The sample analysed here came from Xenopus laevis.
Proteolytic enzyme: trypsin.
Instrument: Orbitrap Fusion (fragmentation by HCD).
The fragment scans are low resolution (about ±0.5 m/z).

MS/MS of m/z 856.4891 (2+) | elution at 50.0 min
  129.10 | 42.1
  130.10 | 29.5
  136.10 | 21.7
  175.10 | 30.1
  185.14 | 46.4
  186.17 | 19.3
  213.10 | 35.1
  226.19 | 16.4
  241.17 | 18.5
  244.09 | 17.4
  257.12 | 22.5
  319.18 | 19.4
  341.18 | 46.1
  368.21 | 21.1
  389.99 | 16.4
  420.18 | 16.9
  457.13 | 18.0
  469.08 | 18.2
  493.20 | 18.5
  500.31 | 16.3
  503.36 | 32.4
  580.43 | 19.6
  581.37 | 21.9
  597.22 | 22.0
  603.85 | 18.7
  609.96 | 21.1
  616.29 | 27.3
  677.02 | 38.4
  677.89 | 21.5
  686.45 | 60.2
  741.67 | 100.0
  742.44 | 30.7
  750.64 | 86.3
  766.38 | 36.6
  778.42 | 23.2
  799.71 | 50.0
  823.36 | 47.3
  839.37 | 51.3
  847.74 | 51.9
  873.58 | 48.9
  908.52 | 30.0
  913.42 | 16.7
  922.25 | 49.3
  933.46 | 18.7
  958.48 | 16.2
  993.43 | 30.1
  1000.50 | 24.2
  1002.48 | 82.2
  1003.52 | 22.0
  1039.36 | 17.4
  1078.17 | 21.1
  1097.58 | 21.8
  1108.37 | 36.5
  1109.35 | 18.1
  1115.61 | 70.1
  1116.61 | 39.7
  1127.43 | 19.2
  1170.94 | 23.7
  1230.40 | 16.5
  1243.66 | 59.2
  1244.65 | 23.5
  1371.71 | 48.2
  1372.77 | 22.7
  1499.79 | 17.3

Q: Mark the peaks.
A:
  175.10 y1 +R
  503.36 y4 +NTL
  616.29 y5 +L
  873.58 y7 +KE
  1002.48 y8 +E
  1115.61 y9 +L
  1243.66 y10 +Q
  1371.71 y11 +Q
  686.45 y11(2+)
  1499.79 y12 +Q
  750.64 y12(2+)
  213.10 b2 +LV
  341.18 b3 +Q
  597.22 b5 +QQ
  839.37 b7 +LE
  1097.58 y9-H2O
  185.14 a2
  847.74 precursor-H2O(2+)
  1003.52 y8 13C
  1116.61 y9 13C
  1244.65 y10 13C
  1372.77 y11 13C

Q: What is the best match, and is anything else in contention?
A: LVQQQLEKELNTLR [firm, 99%]

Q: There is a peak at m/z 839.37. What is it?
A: m/z 839.37 = b7; the first 7 residues (LVQQQLE), charge 1+.

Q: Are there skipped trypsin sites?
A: 1: after K8.

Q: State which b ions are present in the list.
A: b2, b3, b5 and b7.